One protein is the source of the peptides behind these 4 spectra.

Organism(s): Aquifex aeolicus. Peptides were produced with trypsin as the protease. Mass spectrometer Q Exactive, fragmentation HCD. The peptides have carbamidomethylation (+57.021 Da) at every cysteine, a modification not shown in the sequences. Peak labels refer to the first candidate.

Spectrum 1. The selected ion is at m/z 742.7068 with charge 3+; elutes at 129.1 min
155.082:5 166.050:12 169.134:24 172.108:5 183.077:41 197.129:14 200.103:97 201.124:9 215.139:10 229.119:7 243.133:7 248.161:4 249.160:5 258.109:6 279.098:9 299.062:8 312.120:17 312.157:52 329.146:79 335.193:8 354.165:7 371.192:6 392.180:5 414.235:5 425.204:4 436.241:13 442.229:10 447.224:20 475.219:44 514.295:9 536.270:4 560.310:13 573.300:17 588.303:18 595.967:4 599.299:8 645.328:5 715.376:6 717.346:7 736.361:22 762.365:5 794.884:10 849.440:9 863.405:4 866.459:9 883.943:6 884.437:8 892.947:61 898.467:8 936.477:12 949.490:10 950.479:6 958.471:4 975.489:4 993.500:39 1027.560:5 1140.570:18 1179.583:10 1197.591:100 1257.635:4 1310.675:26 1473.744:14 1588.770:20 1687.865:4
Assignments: [(248.161, "y2 +TK"), (335.193, "y3 +S"), (436.241, "y4 +T"), (573.300, "y5 +H"), (736.361, "y6 +Y"), (849.440, "y7 +I"), (936.477, "y8 +S"), (993.500, "y9 +G"), (1140.570, "y10 +F"), (1197.591, "y11 +G"), (599.299, "y11^2+"), (1310.675, "y12 +I"), (1473.744, "y13 +Y"), (1588.770, "y14 +D"), (794.884, "y14^2+"), (892.947, "y16^2+ +PV"), (949.490, "y17^2+ +L"), (200.103, "b2 +AQ"), (329.146, "b3 +E"), (442.229, "b4 +L"), (975.489, "y9-H2O"), (1179.583, "y11-H2O"), (883.943, "y16-H2O^2+"), (884.437, "y16-NH3^2+"), (183.077, "b2-NH3"), (312.120, "b3-NH3"), (425.204, "b4-NH3"), (172.108, "a2"), (414.235, "a4"), (169.134, "internal-PV-CO"), (197.129, "internal-PV"), (201.124, "internal-SI"), (215.139, "internal-EL-CO"), (243.133, "internal-EL"), (258.109, "internal-QE"), (279.098, "internal-DY"), (312.157, "internal-PVD"), (371.192, "internal-QEL"), (392.180, "internal-DYI"), (475.219, "internal-PVDY"), (588.303, "internal-PVDYI"), (645.328, "internal-PVDYIG")]
Peptide call: AQELPVDYIGFGSIYHTSTK (99%)

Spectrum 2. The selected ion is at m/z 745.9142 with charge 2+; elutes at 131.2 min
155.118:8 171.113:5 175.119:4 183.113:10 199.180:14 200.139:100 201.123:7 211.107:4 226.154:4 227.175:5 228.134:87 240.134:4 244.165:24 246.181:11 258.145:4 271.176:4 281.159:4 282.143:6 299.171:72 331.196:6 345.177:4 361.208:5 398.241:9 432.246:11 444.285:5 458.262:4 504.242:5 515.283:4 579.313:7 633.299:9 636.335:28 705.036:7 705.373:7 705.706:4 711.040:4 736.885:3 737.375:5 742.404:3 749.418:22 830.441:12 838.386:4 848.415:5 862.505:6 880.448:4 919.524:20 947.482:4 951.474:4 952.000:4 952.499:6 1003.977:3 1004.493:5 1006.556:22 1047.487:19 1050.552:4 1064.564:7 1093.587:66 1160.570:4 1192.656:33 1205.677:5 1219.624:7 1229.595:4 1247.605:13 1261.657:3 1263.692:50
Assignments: [(246.181, "y2 +VK"), (361.208, "y3 +D"), (432.246, "y4 +A"), (579.313, "y5 +F"), (636.335, "y6 +G"), (749.418, "y7 +L"), (862.505, "y8 +I"), (919.524, "y9 +G"), (1006.556, "y10 +S"), (1093.587, "y11 +S"), (1192.656, "y12 +V"), (1263.692, "y13 +A"), (228.134, "b2 +NI"), (299.171, "b3 +A"), (398.241, "b4 +V"), (742.404, "b8"), (211.107, "b2-NH3"), (281.159, "b3-H2O"), (282.143, "b3-NH3"), (200.139, "a2"), (271.176, "a3"), (171.113, "internal-AV"), (199.180, "internal-IL-CO"), (227.175, "internal-IL"), (240.134, "internal-AVS-H2O"), (258.145, "internal-AVS"), (345.177, "internal-AVSS")]
Peptide call: NIAVSSGILGFADVK (99%)

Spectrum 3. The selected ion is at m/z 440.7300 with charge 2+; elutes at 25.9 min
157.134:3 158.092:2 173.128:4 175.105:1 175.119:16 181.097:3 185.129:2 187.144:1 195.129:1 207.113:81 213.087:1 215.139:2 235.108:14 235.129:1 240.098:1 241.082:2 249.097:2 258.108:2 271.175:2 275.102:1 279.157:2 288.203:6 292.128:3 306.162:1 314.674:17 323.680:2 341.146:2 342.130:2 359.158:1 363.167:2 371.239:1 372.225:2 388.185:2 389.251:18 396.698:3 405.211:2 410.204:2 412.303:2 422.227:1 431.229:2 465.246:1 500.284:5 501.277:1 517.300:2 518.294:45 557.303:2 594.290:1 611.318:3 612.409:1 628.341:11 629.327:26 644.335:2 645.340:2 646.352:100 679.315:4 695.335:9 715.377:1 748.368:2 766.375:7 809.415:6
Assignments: [(175.119, "y1 +R"), (288.203, "y2 +L"), (389.251, "y3 +T"), (518.294, "y4 +E"), (646.352, "y5 +Q"), (323.680, "y5^2+"), (809.415, "y6 +Y"), (405.211, "y6^2+"), (235.108, "b2 +AY"), (363.167, "b3 +Q"), (158.092, "y1-NH3"), (271.175, "y2-NH3"), (371.239, "y3-H2O"), (372.225, "y3-NH3"), (500.284, "y4-H2O"), (628.341, "y5-H2O"), (629.327, "y5-NH3"), (314.674, "y5-H2O^2+"), (396.698, "y6-NH3^2+"), (207.113, "a2"), (187.144, "internal-TL-CO"), (215.139, "internal-TL"), (240.098, "internal-QE-H2O"), (258.108, "internal-QE"), (292.128, "internal-YQ"), (341.146, "internal-QET-H2O"), (359.158, "internal-QET")]
Peptide call: AYQETLR (99%)

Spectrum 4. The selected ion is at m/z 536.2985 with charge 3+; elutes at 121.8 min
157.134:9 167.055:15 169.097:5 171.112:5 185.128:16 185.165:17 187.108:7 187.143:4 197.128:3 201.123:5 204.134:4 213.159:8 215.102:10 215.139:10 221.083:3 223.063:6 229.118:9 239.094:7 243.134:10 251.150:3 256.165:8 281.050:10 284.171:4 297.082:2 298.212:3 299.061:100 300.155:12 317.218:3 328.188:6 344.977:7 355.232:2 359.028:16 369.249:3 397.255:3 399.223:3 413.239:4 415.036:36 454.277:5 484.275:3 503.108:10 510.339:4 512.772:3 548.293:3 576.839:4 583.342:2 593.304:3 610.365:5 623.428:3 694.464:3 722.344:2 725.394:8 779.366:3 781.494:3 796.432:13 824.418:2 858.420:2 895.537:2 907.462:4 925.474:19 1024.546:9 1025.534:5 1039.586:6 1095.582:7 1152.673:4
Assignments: [(204.134, "y2 +GK"), (317.218, "y3 +I"), (454.277, "y4 +H"), (610.365, "y6 +GV"), (725.394, "y7 +D"), (796.432, "y8 +A"), (925.474, "y9 +E"), (1024.546, "y10 +V"), (512.772, "y10^2+"), (1095.582, "y11 +A"), (548.293, "y11^2+"), (215.102, "b2 +VD"), (328.188, "b3 +L"), (399.223, "b4 +A"), (583.342, "b6 +LA"), (907.462, "y9-H2O"), (187.108, "a2"), (256.165, "internal-ALA"), (298.212, "internal-LAL"), (300.155, "internal-DLA"), (355.232, "internal-ALAV"), (369.249, "internal-LALA"), (413.239, "internal-DLAL")]
Peptide call: VDLALAVEADGVHIGK (99%)

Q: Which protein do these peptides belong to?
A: Thiamine-phosphate synthase 1 (thiE1, O66833).

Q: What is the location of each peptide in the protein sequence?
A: VDLALAVEADGVHIGK (70-85), AQELPVDYIGFGSIYHTSTK (116-135), NIAVSSGILGFADVK (178-192), AYQETLR (201-207).

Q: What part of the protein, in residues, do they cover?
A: 27% of the sequence (58 out of 215 residues).